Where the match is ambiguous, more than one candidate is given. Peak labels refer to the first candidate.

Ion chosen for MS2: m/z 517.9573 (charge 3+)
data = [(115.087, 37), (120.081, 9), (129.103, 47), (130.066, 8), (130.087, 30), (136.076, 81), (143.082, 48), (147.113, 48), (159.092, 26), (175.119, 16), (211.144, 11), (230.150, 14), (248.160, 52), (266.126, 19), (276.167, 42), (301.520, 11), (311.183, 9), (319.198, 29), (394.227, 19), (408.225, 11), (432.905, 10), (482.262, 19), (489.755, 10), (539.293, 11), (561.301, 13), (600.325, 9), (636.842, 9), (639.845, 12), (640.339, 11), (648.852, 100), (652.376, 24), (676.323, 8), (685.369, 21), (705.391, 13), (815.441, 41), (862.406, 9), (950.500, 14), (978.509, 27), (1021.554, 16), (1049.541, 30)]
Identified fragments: 115.087 a2 | 129.103 y1-H2O | 130.087 y1-NH3 | 136.076 imm. Y | 143.082 b2 | 147.113 y1 | 211.144 internal-LP | 230.150 y2-H2O | 248.160 y2 | 311.183 internal-PGR | 319.198 y3 | 432.905 y11+++ | 482.262 y4 | 539.293 internal-PGRVE | 600.325 y10++ | 639.845 y11-H2O++ | 640.339 y11-NH3++ | 648.852 y11++ | 652.376 internal-PGRVEL | 705.391 y12++
Likeliest peptide: AALPGRVELYYATK, 0.99
Modifications: none; Error: +2.8 ppm; Share of listed intensity explained: 63%; Cleavages seen: 7 of 13; Observed mass: 1550.850 Da; Order not fixed by the main ion series: G5-Y10

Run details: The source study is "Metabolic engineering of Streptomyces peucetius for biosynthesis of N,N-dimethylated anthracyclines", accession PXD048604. Derived from Streptomyces peucetius subsp. caesius. enzyme=trypsin. Instrument = Q Exactive HF; fragmentation = HCD.